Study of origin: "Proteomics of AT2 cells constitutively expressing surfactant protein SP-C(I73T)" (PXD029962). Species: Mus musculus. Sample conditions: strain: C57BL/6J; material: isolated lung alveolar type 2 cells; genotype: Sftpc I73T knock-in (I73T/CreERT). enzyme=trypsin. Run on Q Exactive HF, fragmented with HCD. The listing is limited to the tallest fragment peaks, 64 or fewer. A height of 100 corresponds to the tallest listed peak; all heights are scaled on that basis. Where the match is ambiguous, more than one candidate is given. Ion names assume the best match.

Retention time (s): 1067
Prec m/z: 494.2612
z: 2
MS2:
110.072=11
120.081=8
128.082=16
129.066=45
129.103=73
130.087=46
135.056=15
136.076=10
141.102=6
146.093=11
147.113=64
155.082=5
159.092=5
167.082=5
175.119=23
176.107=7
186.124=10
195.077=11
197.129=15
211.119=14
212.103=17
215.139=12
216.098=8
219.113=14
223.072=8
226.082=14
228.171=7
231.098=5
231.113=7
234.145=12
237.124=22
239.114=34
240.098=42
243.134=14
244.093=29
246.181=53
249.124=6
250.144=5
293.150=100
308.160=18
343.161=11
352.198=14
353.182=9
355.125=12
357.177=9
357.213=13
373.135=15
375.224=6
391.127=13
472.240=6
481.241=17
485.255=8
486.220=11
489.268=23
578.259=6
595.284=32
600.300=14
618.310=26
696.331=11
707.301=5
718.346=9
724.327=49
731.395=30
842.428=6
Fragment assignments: 147.113 = y1, 246.181 = y2, 375.224 = y3, 489.268 = y4, 618.310 = y5, 731.395 = y6, 129.103 = y1-H2O, 130.087 = y1-NH3, 228.171 = y2-H2O, 357.213 = y3-H2O, 472.240 = y4-NH3, 600.300 = y5-H2O, 842.428 = y7-NH3, 239.114 = b2-H2O, 240.098 = b2-NH3, 352.198 = b3-H2O, 353.182 = b3-NH3, 481.241 = b4-H2O, 595.284 = b5-H2O, 724.327 = b6-H2O, 485.255 = precursor-H2O^2, 215.139 = int. LE-CO, 216.098 = int. EN-CO, 226.082 = int. EN-H2O, 243.134 = int. LE, 244.093 = int. EN, 343.161 = int. NEV, 355.125 = int. ENE-H2O, 357.177 = int. LEN, 373.135 = int. ENE, 486.220 = int. LENE
Peptide: QQLENEVK
Probability correct: 99%
Modified residues: none | Calculated monoisotopic mass: 986.5033 Da | Precursor error: +4.6 ppm | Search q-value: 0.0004 | From protein: Periplakin (Ppl, Q9R269) | Protein positions: 905-912 | Protein's organism: Mus musculus | Observed mass: 986.508 Da | Order not shown by the fragments: none